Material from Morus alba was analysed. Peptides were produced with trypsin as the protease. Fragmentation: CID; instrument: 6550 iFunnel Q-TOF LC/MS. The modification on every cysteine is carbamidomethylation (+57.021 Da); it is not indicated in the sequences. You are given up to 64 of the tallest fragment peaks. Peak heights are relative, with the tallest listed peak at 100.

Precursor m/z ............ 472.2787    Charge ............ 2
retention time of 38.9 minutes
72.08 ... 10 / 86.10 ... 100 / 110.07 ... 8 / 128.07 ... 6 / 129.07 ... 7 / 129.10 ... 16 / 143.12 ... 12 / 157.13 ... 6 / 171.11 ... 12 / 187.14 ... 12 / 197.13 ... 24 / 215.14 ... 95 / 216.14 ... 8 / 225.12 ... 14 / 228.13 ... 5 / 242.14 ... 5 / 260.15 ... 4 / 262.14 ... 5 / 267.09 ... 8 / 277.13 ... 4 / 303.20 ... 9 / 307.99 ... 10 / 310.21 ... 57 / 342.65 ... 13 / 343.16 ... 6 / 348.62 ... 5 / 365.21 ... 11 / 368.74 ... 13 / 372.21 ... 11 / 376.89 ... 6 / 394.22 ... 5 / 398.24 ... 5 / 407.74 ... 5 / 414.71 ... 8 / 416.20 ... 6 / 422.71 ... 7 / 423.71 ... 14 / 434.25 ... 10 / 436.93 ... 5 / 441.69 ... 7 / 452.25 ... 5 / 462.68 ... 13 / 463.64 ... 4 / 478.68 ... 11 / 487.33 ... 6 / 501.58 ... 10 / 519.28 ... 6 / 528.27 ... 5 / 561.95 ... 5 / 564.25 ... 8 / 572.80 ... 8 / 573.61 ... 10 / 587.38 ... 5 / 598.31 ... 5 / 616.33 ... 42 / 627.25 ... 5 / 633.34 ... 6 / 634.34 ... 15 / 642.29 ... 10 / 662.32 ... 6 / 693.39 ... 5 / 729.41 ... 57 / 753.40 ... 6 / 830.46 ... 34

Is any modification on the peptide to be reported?
No modifications to list.

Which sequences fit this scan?
ITLPDGTVK
Posterior probability: 95%

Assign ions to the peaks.
72.08	immonium V
86.10	immonium L/I
129.10	y1-18
187.14	a2
197.13	b2-18
215.14	b2
310.21	b3-18
365.21	y7(2+)
519.28	y5
598.31	y6-18
616.33	y6
729.41	y7
830.46	y8

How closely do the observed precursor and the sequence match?
Using the theoretical m/z of 472.2766, one obtains an error of +4.5 ppm.